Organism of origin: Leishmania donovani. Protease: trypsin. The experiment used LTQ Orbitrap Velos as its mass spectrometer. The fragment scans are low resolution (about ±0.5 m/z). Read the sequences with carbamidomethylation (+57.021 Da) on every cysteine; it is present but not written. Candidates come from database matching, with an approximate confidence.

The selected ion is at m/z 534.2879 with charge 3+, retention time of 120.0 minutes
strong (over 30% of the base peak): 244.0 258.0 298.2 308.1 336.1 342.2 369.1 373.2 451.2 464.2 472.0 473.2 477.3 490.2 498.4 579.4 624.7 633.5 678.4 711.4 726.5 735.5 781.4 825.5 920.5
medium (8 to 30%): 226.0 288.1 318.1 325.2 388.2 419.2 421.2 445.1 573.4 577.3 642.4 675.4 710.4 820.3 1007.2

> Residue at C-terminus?
Arginine (R).

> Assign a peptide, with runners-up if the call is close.
- MGFGALQDAHTVVVR (prob. 0.90)

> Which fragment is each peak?
y12 2+ at 633.5; y14 2+ at 735.5; b5 at 464.2; y7 at 781.4; y3 at 373.2; b3 at 336.1; y9 3+ at 342.2; a3 at 308.1; b6 at 577.3; b3-H2O at 318.1; y6 at 710.4; b8 at 820.3; y5 at 573.4

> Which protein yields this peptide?
Trypanothione reductase (TPR, P39050), residues 124 to 138 (shared; other genes: 2).

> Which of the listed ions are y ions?
y3, y5, y6, y7, y9, y12 and y14.

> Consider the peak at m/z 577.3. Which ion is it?
m/z 577.3, ion b6, the first 6 residues (MGFGAL), charge 1+.